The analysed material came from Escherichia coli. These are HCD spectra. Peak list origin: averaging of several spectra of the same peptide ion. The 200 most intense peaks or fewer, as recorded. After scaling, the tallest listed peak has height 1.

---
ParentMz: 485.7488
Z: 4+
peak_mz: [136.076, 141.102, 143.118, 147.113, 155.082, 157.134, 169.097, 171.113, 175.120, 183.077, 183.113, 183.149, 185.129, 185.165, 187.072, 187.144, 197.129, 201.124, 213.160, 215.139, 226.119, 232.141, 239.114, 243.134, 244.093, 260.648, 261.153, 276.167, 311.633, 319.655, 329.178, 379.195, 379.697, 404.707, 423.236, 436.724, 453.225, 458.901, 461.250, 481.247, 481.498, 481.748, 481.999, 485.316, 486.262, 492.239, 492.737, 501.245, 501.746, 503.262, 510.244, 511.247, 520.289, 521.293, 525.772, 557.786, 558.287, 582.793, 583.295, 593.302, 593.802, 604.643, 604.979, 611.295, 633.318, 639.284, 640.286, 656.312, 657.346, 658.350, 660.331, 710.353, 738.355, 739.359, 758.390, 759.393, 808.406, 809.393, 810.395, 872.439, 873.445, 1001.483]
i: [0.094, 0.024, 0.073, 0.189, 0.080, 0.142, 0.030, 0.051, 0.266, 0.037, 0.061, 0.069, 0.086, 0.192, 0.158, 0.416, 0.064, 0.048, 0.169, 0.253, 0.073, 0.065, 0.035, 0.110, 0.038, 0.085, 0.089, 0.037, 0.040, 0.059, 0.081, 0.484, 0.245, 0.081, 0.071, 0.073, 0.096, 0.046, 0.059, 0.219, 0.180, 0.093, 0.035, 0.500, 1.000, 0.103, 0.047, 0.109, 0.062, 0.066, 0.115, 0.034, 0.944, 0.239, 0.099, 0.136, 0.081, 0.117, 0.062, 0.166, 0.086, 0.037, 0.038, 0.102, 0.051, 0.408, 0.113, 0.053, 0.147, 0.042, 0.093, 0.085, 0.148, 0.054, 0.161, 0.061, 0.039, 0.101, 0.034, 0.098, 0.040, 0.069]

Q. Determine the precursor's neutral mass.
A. The expression (m/z − 1.00728) × 4 evaluates to 1938.966 Da.

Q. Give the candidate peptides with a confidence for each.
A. QANRGEVALENTHPFTR
Conf.: high

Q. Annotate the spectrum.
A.
175.12  y1
276.17  y2
423.24  y3
520.29  y4
260.65  y4^2+
657.35  y5
329.18  y5^2+
758.39  y6
872.44  y7
436.72  y7^2+
1001.48  y8
501.25  y8^2+
557.79  y9^2+
593.30  y10^2+
604.64  y16^3+
656.31  b6
503.26  y4-17
492.24  y8-18^2+
183.08  b2-17
453.23  b4-17
510.24  b5-17
639.28  b6-17
319.66  b6-18^2+
738.36  b7-17
808.41  b8-18
809.39  b8-17
404.71  b8-18^2+
461.25  b9-18^2+
525.77  b10-18^2+
582.79  b11-18^2+
633.32  b12-18^2+
481.25  parent-18^4+
481.50  parent-17^4+
143.12  internal-VA-28
157.13  internal-AL-28
171.11  internal-VA
185.13  internal-AL
187.07  internal-GE
215.14  internal-LE-28
239.11  internal-TH
243.13  internal-LE
244.09  internal-EN
481.75  parent-17^4+ iso1
482.00  parent-17^4+ iso2
492.74  y8-18^2+ iso1
501.75  y8^2+ iso1
511.25  b5-17 iso1
521.29  y4 iso1
558.29  y9^2+ iso1
583.30  b11-18^2+ iso1
593.80  y10^2+ iso1
604.98  y16^3+ iso1
640.29  b6-17 iso1
658.35  y5 iso1
739.36  b7-17 iso1
759.39  y6 iso1
810.40  b8-17 iso1
873.45  y7 iso1

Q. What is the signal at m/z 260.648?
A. What appears at m/z 260.648 is y4^2+, namely the last 4 residues (PFTR), charge 2+.